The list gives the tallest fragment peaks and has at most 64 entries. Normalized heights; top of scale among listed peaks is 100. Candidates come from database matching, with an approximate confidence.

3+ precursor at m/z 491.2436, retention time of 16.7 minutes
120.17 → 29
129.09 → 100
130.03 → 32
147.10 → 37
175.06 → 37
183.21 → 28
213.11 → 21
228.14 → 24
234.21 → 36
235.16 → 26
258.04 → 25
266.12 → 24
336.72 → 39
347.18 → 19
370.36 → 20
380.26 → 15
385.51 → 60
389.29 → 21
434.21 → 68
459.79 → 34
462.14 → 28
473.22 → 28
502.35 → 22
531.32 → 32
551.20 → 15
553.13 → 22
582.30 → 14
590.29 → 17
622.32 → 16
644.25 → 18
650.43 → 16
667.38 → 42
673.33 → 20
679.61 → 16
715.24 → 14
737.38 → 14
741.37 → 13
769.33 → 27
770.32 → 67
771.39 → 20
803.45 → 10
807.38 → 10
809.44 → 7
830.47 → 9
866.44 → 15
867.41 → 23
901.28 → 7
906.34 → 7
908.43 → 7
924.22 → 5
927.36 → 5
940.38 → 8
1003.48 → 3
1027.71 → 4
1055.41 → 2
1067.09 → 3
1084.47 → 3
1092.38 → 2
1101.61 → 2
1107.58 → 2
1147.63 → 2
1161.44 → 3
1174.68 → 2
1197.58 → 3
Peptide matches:
* QDQPHTSFPSLSK	0.99
Modifications: none
Molecular formula: C64H98N18O22
Calculated mass: 1470.7103 Da
Mass error: -0.9 ppm
Share of listed intensity explained: 33%
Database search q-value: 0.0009
Annotation: 120.17 = immonium F, 129.09 = y1-H2O, 147.10 = y1, 234.21 = y2, 266.12 = y5++, 347.18 = y3, 434.21 = y4, 462.14 = b8-H2O++, 502.35 = y9++, 531.32 = y5, 551.20 = y10++, 866.44 = y8, 1003.48 = y9, 1107.58 = b10-H2O

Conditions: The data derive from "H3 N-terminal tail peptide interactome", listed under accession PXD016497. Taxonomy: Xenopus laevis. Conditions of this sample: material: egg extract; extract: biotinylated H3.3 N-terminal tail peptide pull-down, streptavidin beads. The proteins underwent trypsin digestion. Spectra were acquired by HCD fragmentation; the instrument was Orbitrap Fusion. Fragment masses are of low resolution, good to about 0.5 m/z.